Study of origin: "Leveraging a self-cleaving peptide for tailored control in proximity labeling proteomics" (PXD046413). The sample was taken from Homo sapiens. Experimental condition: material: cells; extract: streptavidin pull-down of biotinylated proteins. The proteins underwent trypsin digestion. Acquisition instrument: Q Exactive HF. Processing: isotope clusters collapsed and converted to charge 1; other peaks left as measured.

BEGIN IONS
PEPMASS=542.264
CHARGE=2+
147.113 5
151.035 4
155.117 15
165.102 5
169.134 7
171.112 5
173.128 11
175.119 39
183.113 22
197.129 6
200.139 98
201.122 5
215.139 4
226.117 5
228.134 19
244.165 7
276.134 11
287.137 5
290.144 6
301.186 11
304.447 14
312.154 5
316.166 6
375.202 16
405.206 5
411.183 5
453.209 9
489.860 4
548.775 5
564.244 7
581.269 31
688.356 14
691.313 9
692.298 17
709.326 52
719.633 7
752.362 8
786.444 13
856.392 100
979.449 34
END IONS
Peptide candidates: {"NLFQQYDR": "99%"}
Modified residues: none
Elemental formula: C48H70N14O15
Calculated monoisotopic mass: 1082.5145 Da
Matched intensity: 64%
Cleavages seen: 6 of 7
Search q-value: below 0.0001
Observed mass: 1082.513 Da
Order not fixed by the main ion series: N1-L2
Fragment assignments:
175.119 → y1 +R
290.144 → y2 +D
453.209 → y3 +Y
581.269 → y4 +Q
709.326 → y5 +Q
856.392 → y6 +F
228.134 → b2 +NL
375.202 → b3 +F
564.244 → y4-NH3
691.313 → y5-H2O
692.298 → y5-NH3
200.139 → a2
276.134 → int. FQ